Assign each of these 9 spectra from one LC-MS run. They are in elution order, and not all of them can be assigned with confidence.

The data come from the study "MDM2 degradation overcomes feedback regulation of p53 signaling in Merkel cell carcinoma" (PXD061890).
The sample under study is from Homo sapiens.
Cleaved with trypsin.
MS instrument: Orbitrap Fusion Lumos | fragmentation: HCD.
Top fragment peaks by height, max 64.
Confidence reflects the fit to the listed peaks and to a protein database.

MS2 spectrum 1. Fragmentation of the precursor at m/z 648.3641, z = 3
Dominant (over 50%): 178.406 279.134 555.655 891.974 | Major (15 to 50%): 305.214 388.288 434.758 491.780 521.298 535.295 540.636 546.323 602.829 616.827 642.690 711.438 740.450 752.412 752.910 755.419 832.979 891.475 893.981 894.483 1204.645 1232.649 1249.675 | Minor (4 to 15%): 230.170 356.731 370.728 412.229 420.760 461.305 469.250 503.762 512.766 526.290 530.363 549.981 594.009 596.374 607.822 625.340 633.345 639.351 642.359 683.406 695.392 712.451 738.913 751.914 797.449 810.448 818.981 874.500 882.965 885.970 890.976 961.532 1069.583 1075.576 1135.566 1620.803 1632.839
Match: (+304.21)-R(+28.03)GGHQNSYK(+304.21)PY (prob. 85%)
PTMs: a TMTpro tag on the N-terminus, dimethylation on R1 and a TMTpro tag on K9
Formula: C75[13C]14H137N21[15N]4O23
Fragment matches: {"279.134": "y_2", "305.214": "whole tag", "370.728": "b_4++", "434.758": "b_5++", "491.780": "b_6++", "526.290": "b_7-H2O++", "535.295": "b_7++", "607.822": "b_8-H2O++", "616.827": "b_8++", "642.359": "parent-H2O+++", "642.690": "parent-NH3+++", "683.406": "int SYK(+304.21)", "711.438": "y_3", "712.451": "a_4", "740.450": "b_4", "797.449": "int NSYK(+304.21)", "832.979": "b_9++", "874.500": "y_4", "961.532": "y_5", "1069.583": "b_7", "1075.576": "y_6", "1204.645": "a_8", "1232.649": "b_8"}

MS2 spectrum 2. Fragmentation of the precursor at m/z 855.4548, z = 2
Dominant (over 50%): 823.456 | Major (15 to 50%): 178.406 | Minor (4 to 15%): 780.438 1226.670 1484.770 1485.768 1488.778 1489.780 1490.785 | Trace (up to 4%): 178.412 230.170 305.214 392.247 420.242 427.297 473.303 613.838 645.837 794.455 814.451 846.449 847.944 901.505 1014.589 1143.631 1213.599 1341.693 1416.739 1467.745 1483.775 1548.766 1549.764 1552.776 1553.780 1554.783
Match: none found

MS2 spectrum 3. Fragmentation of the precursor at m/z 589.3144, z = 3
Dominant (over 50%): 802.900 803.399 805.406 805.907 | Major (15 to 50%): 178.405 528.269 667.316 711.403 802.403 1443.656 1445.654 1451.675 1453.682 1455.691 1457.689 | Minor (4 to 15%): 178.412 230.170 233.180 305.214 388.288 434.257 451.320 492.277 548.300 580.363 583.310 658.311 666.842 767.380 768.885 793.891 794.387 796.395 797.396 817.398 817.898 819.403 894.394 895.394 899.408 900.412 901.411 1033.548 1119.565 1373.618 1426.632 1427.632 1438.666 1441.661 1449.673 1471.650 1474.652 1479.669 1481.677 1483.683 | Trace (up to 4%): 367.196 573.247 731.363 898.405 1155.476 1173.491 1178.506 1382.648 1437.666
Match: (+304.21)-ENVSALDMEK(+304.21) + a sodium ion in place of a proton (+21.982 Da) (site open) (prob. 40%)
Fragment matches: {"305.214": "whole tag", "434.257": "b_1", "451.320": "y_1", "548.300": "b_2", "580.363": "y_2", "583.310": "parent-H2O+++", "666.842": "y_9++", "711.403": "y_3", "1119.565": "y_7"}

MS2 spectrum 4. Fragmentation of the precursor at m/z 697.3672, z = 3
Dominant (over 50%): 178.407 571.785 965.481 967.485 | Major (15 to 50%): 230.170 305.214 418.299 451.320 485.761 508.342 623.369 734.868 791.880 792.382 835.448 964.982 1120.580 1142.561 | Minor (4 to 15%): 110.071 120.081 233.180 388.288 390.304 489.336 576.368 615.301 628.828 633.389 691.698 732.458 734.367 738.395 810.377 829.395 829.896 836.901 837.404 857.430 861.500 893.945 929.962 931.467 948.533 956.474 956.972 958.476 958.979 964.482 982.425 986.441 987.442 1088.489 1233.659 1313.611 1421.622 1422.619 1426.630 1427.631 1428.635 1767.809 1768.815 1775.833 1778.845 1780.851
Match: (+304.21)-LASGVEGSDIPDDGK(+304.21) + a sodium ion in place of a proton (+21.982 Da) (site open) (prob. 90%)
Fragment matches: {"305.214": "whole tag", "390.304": "a_1", "418.299": "b_1", "451.320": "y_1", "489.336": "b_2", "508.342": "y_2", "576.368": "b_3", "615.301": "y_9++", "623.369": "y_3", "633.389": "b_4", "691.698": "parent-NH3+++", "732.458": "b_5", "738.395": "y_4", "792.382": "y_13-H2O++", "835.448": "y_5", "836.901": "y_14++", "837.404": "y_14++ isotope", "861.500": "b_6", "948.533": "y_6", "1142.561": "b_9"}

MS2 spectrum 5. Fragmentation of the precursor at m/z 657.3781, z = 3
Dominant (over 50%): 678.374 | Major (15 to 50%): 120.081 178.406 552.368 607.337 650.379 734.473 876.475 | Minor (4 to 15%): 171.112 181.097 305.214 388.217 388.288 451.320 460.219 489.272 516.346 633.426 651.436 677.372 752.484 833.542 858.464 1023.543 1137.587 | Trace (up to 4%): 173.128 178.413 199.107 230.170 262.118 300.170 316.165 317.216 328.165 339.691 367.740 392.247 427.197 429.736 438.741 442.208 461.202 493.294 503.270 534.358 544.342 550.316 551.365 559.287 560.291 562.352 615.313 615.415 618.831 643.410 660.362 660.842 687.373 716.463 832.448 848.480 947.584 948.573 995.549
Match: unknown

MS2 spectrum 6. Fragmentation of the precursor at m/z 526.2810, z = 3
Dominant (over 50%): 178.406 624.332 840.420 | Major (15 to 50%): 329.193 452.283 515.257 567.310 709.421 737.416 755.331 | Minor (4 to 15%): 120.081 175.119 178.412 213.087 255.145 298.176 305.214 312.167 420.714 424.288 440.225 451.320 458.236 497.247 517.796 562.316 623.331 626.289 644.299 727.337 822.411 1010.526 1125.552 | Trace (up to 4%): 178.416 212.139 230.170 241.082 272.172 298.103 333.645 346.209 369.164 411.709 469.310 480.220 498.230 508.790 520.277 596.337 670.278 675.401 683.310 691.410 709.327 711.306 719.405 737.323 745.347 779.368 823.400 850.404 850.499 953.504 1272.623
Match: (+304.21)-FDGILT(-18.01)EGEGPR (prob. 85%)
PTMs: a TMTpro tag on the N-terminus and dehydration on T6
Formula: C64[13C]7H110N16[15N]2O22
Fragment matches: {"120.081": "F immonium", "175.119": "y_1", "213.087": "int T(-18.01)E", "255.145": "y_2-NH3", "272.172": "y_2", "305.214": "whole tag", "312.167": "y_3-NH3", "329.193": "y_3", "411.709": "y_8-H2O++", "420.714": "y_8++", "424.288": "a_1", "440.225": "y_4-H2O", "452.283": "b_1", "458.236": "y_4", "497.247": "y_5-H2O", "498.230": "y_5-NH3", "515.257": "y_5", "520.277": "parent-H2O+++", "567.310": "b_2", "596.337": "a_3", "624.332": "b_3", "626.289": "y_6-H2O", "644.299": "y_6", "709.327": "y_7-H2O", "709.421": "a_4", "719.405": "b_4-H2O", "727.337": "y_7", "737.416": "b_4", "822.411": "y_8-H2O", "823.400": "y_8-NH3", "840.420": "y_8", "850.499": "b_5", "953.504": "y_9", "1010.526": "y_10", "1125.552": "y_11"}

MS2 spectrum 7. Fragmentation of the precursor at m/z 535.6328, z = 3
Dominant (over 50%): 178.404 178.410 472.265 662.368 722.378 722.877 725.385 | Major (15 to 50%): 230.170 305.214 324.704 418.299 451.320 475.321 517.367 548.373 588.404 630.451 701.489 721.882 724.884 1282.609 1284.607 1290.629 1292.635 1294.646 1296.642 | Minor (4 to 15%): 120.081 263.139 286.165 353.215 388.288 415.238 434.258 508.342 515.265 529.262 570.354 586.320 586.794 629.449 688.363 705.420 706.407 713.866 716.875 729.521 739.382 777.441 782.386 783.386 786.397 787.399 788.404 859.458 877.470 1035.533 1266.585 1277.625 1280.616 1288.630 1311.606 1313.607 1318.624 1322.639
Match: (+304.21)-ELDIMEPK(+304.21) plus a sodium ion in place of a proton (+21.982 Da), site not determined (prob. 90%)
Fragment matches: {"305.214": "whole tag", "434.258": "b_1", "451.320": "y_1", "472.265": "y_5++", "548.373": "y_2", "586.320": "y_7++", "662.368": "b_3"}

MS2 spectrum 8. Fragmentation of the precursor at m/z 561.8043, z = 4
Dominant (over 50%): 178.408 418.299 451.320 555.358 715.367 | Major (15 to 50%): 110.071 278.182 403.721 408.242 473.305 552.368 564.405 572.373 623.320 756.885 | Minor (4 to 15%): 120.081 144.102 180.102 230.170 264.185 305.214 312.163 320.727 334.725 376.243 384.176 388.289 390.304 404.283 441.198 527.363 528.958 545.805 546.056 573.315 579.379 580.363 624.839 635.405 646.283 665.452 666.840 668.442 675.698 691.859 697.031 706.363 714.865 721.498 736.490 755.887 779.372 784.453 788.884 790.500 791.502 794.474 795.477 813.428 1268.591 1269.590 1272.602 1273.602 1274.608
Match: (+304.21)-IHIM(+15.99)PSLNPDGFEK(+304.21) with a sodium ion in place of a proton (+21.982 Da) (unlocalised) (prob. 90%)
Fragment matches: {"110.071": "H immonium", "120.081": "F immonium", "278.182": "b_2++", "305.214": "whole tag", "334.725": "b_3++", "390.304": "a_1", "408.242": "b_4++", "418.299": "b_1", "451.320": "y_1", "527.363": "a_2", "545.805": "parent-CH4SO++++", "546.056": "parent-CH4SO++++ isotope", "555.358": "b_2", "580.363": "y_2", "623.320": "y_8++", "646.283": "int PSLNPD(+21.98)", "666.840": "y_9++", "668.442": "b_3", "706.363": "y_10-H2O++", "715.367": "y_10++", "756.885": "y_11-CH4SO++", "784.453": "y_4", "788.884": "y_11++"}

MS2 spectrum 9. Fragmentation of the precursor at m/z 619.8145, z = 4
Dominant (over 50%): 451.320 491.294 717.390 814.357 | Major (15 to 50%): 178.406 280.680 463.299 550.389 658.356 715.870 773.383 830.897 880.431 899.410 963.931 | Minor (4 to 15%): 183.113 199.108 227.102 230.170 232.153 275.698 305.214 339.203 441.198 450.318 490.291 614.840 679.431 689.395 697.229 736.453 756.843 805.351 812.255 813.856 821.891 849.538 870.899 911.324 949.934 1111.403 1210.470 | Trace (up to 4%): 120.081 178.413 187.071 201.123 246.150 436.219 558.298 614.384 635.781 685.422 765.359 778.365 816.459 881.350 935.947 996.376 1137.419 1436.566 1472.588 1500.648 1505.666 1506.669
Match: (+304.21)-WPEVDDDSIEDLGEVK(+304.21) + a sodium ion in place of a proton (+21.982 Da) (site open) (prob. 90%)
Fragment matches: {"183.113": "int SI-H2O", "187.071": "int GE", "199.108": "int PE-CO", "201.123": "int SI", "227.102": "int PE", "275.698": "y_2++", "305.214": "whole tag", "441.198": "int PEVD", "451.320": "y_1", "463.299": "a_1", "491.294": "b_1", "550.389": "y_2", "558.298": "y_7++", "614.840": "y_8++", "658.356": "y_9++", "679.431": "y_3", "689.395": "a_3", "715.870": "y_10++", "717.390": "b_3", "736.453": "y_4", "773.383": "y_11++", "816.459": "b_4", "821.891": "y_12-H2O++", "830.897": "y_12++", "849.538": "y_5", "880.431": "y_13++", "935.947": "y_14-H2O++"}